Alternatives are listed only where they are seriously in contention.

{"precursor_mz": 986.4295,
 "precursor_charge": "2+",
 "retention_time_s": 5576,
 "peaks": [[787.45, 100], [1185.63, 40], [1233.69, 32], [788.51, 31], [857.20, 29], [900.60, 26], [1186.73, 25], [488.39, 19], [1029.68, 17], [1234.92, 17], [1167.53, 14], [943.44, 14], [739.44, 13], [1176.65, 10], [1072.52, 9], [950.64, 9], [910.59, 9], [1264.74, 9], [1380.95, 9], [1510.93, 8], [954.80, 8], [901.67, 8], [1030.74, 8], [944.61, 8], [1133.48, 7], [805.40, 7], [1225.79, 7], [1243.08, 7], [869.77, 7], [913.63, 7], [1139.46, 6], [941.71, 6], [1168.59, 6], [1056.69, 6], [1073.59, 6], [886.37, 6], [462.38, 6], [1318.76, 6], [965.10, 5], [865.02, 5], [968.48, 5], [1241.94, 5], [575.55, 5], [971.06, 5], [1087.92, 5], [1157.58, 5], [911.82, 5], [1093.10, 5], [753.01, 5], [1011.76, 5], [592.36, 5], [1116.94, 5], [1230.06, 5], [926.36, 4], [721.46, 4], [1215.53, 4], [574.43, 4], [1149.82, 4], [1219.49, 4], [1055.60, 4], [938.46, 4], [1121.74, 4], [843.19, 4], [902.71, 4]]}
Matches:
  AM[Oxidation]EDEFGFEIPDIDAEK (0.99)
Modified residues: oxidation on M2
Elemental formula: C86H126N18O33S
Theoretical neutral mass: 1970.8455 Da
Precursor error: -0.6 ppm
Intensity explained: 62%
Bond coverage: 8 of 16
Assignments:
- y7+, 787.45
- b10+, 1185.63
- y11+, 1233.69
- y7+ isotope, 788.51
- y8+, 900.60
- b10+ isotope, 1186.73
- y9+, 1029.68
- b10-H2O+, 1167.53
- b8+, 943.44
- b6+, 739.44
- y10+, 1176.65
- b9+, 1072.52
- b11-H2O+, 1264.74
- y12+, 1380.95
- b13+, 1510.93
- y8+ isotope, 901.67
- y9+ isotope, 1030.74
- b8+ isotope, 944.61
- b10-H2O+ isotope, 1168.59
- b9+ isotope, 1073.59
- y4+, 462.38
- y5+, 575.55
- a10+, 1157.58
- b5+, 592.36
- b6-H2O+, 721.46
- b5-H2O+, 574.43

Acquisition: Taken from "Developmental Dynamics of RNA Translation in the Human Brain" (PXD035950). Organism of origin: Homo sapiens. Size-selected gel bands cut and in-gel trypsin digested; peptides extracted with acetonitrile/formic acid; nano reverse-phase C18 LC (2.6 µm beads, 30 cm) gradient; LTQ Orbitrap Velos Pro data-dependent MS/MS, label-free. Recorded for this sample: material: neurons. Enzymatic digestion was performed using trypsin. Instrument and fragmentation method: LTQ Orbitrap Velos, CID. Fragment masses are of low resolution, good to about 0.5 m/z.